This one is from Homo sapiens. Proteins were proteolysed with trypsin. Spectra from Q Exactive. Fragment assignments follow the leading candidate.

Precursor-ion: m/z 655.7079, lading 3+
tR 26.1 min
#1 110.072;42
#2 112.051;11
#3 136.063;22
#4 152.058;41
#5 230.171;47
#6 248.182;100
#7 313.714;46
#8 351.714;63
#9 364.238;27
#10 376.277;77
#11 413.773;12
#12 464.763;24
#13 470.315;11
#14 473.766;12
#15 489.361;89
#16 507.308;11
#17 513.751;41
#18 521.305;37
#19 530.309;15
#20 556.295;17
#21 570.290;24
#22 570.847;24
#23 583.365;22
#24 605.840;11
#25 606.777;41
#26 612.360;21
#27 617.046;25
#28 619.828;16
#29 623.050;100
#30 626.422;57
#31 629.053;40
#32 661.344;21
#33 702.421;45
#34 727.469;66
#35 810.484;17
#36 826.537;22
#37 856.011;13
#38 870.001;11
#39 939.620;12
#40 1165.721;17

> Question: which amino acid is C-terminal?
That is lysine (K).

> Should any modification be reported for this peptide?
Yes. Modification entry: a TMT 6/10/11-plex tag on the N-terminus and a TMT 6/10/11-plex tag on K13.

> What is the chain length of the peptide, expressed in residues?
13 residues in total.

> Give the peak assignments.
376.277 y1+ +K[TMT6plex]; 489.361 y2+ +I; 626.422 y3+ +H; 313.714 y3++; 727.469 y4+ +T; 364.238 y4++; 826.537 y5+ +V; 413.773 y5++; 521.305 b3+ +[TMT6plex]-GHP; 110.072 immonium H; 230.171 intact tag

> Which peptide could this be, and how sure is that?
  [TMT6plex]-GHPERVFSVTHIK[TMT6plex] (prob. 90%)

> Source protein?
Synaptic vesicle glycoprotein 2A (SV2A, Q7L0J3), residues 386 to 398.

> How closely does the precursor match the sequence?
Referenced to the computed m/z of 655.7193, the error is -17.4 ppm.